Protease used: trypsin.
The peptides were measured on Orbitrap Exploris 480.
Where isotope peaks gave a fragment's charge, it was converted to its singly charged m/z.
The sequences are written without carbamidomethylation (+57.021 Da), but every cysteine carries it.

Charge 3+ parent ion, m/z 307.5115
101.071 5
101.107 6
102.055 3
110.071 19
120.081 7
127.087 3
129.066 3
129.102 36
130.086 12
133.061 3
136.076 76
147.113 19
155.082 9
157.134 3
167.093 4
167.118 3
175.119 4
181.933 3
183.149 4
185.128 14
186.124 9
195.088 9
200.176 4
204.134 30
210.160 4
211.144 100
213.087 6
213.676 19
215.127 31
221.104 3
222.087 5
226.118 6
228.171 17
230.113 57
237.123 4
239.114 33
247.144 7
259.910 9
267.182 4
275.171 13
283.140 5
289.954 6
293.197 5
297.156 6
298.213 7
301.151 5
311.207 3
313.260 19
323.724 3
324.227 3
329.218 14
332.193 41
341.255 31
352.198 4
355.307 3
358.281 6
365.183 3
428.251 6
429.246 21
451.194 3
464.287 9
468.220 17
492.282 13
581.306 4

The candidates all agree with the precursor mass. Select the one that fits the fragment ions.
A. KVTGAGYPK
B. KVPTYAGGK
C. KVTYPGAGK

C
Matched b and y ion counts: 3 for A, 4 for B and 9 for C.

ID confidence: confident
Ions assigned: 211.14 b2-NH3; 136.08 immonium Y; 332.19 y4; 129.10 y1-H2O; 215.13 y5++; 204.13 y2; 429.25 y5; 147.11 y1; 228.17 b2; 329.22 b3; 492.28 b4; 275.17 y3; 130.09 y1-NH3; 464.29 a4; 186.12 y2-H2O; 155.08 internal-PG; 101.11 a1; 226.12 internal-PGA; 283.14 internal-PGAG; 101.07 internal-GA-CO; 200.18 a2; 210.16 b2-H2O; 129.07 internal-GA; 127.09 internal-PG-CO; 311.21 b3-H2O